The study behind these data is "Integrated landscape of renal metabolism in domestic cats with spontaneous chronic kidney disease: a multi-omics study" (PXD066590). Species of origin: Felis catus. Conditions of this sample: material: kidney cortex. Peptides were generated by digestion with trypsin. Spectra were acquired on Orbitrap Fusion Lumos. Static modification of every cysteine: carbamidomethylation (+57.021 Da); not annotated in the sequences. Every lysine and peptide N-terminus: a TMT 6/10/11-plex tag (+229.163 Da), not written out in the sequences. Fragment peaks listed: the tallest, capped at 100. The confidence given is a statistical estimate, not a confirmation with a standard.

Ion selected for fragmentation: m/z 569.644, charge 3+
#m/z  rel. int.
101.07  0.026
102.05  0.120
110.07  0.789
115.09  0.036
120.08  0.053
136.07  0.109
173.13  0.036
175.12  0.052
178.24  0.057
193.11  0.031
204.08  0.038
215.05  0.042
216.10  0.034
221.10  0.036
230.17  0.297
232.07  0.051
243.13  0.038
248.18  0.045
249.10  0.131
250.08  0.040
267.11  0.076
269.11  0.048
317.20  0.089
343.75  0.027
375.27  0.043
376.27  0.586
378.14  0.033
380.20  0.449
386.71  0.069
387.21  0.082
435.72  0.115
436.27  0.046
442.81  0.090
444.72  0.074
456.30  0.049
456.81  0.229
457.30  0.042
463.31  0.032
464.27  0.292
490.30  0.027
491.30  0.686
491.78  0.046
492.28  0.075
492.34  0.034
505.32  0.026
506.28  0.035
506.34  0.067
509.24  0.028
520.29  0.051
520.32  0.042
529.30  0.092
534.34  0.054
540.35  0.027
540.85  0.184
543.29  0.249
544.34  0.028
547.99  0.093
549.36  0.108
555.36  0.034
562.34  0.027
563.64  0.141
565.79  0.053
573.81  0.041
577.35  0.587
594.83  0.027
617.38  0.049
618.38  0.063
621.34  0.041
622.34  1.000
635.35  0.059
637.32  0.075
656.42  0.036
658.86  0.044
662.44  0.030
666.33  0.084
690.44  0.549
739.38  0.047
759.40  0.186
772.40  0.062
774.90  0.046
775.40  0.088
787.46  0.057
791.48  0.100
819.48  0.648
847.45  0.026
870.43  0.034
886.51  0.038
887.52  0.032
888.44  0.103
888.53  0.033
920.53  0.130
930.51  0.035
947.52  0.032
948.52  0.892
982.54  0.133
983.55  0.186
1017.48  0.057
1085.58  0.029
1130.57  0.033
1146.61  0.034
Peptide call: SFILEEHMDK (confidence 0.99)
Formula: C71[13C]8H125N15[15N]2O22S
Protein's organism: Felis catus
Identified fragments: 102.05 -> immonium E, 110.07 -> immonium H, 120.08 -> immonium F, 230.17 -> whole tag, 243.13 -> int. LE, 249.10 -> int. EH-H2O, 267.11 -> int. EH, 269.11 -> int. HM, 317.20 -> b1, 376.27 -> y1, 380.20 -> y4++, 435.72 -> y5-H2O++, 436.27 -> a2, 444.72 -> y5++, 464.27 -> b2, 491.30 -> y2, 509.24 -> y6++, 543.29 -> b7++, 549.36 -> a3, 563.64 -> precursor-H2O+++, 565.79 -> y7++, 577.35 -> b3, 622.34 -> y3, 662.44 -> a4, 666.33 -> b9++, 690.44 -> b4, 759.40 -> y4, 791.48 -> a5, 819.48 -> b5, 870.43 -> y5-H2O, 888.44 -> y5, 920.53 -> a6, 930.51 -> b6-H2O, 948.52 -> b6, 1017.48 -> y6, 1085.58 -> b7, 1130.57 -> y7